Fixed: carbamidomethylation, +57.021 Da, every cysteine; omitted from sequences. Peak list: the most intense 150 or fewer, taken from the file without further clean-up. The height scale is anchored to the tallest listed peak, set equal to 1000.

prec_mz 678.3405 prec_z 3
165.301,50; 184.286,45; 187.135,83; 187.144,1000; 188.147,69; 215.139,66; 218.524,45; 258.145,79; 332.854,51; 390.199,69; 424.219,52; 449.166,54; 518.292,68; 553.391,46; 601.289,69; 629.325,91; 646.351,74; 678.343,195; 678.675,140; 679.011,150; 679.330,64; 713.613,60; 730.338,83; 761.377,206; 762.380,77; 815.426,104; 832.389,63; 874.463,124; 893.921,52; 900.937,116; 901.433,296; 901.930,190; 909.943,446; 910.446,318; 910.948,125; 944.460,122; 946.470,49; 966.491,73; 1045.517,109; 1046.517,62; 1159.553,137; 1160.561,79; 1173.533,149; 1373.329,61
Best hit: TISDRLEETNLDQKNEK 0.99
Molecular formula: C83H141N25O34
Mass error: -3.7 ppm
Intensity explained: 82%
Bonds covered: 10 of 16
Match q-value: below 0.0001
From protein: histidine kinase (Fjoh_0937, A5FLF8)
Protein positions: 199-215
Neutral mass: 2032.000 Da
Order not fixed by the main ion series: S3-E7, N15-K17
Assigned peaks: 187.144 -> a2, 188.147 -> a2 isotope, 215.139 -> b2, 258.145 -> y2-H2O, 390.199 -> y3, 518.292 -> y4, 601.289 -> y10-NH3 2+, 629.325 -> y5-NH3, 646.351 -> y5, 678.343 -> precursor 3+, 678.675 -> precursor 3+ isotope, 679.011 -> precursor 3+ 2nd isotope, 761.377 -> y6, 762.380 -> y6 isotope, 815.426 -> b7, 874.463 -> y7, 900.937 -> y15-H2O 2+, 901.433 -> y15-NH3 2+, 901.930 -> y15-NH3 2+ isotope, 909.943 -> y15 2+, 910.446 -> y15 2+ isotope, 910.948 -> y15 2+ 2nd isotope, 944.460 -> b8, 966.491 -> y16 2+, 1045.517 -> b9, 1046.517 -> b9 isotope, 1159.553 -> b10, 1160.561 -> b10 isotope

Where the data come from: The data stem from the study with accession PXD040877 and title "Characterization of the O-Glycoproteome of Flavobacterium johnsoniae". Organism(s): Flavobacterium johnsoniae UW101. Conditions of this sample: strain: UW101; extract: SDS-PAGE gel bands, trypsin digest. Protein digestion was performed with trypsin. Mass spectrometer used: Orbitrap Fusion Lumos.